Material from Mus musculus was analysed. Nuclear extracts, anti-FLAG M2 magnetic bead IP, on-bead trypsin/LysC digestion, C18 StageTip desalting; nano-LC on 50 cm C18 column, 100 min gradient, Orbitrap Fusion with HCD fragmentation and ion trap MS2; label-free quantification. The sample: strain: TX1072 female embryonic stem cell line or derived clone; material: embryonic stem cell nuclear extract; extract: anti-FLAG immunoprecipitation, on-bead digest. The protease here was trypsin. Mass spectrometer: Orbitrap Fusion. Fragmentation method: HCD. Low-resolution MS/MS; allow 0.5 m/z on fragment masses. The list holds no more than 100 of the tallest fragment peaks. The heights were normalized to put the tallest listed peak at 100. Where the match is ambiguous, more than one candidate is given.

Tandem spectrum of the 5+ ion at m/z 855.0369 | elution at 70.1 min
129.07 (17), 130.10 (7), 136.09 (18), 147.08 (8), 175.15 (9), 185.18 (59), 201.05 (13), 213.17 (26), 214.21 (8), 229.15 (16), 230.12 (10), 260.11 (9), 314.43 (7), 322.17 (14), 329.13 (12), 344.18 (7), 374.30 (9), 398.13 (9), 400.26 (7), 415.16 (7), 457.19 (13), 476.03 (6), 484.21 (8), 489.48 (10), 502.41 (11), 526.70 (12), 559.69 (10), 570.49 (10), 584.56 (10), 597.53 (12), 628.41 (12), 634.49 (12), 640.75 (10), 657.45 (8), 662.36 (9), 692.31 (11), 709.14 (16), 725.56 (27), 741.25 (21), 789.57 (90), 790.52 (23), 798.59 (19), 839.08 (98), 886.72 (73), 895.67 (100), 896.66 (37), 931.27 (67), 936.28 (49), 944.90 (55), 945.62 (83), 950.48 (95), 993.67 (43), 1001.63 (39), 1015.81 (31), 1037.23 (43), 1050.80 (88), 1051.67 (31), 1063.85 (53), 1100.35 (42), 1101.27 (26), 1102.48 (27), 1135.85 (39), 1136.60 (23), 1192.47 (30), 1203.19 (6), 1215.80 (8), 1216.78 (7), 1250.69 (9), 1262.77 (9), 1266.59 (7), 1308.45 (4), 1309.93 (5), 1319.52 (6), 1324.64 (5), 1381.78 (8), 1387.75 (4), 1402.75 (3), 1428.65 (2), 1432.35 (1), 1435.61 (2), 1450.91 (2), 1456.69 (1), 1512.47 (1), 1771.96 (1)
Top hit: VIPDSDAHRAGLQEGDQVLAVNDVDFQDIEHSKAVEILK (high)
Elemental formula: C185H296N52O64
Theoretical neutral mass: 4270.1506 Da
Mass error: -0.6 ppm
Backbone bonds with an ion: 15 of 38
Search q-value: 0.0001
Residues the ladder does not order: V1-I2, P3-D6, A7-Q17, F26-D28, I29-V35, E36-I37
Peaks accounted for: y1-H2O at 129.07 | y1 at 147.08 | a2 at 185.18 | b2 at 213.17 | y2 at 260.11 | b6 2+ at 314.43 | y4 at 502.41 | y15 2+ at 886.72 | b17 2+ at 895.67 | y16 2+ at 936.28 | b18 2+ at 944.90 | y17 2+ at 993.67 | b19 2+ at 1001.63 | b20 2+ at 1037.23 | y18 2+ at 1050.80 | y19 2+ at 1100.35 | b11-NH3 at 1102.48 | y20 2+ at 1135.85 | y33 3+ or b12-NH3 at 1215.80 | b24 2+ at 1250.69 | y11 at 1266.59 | b25 2+ at 1308.45 | y15 at 1771.96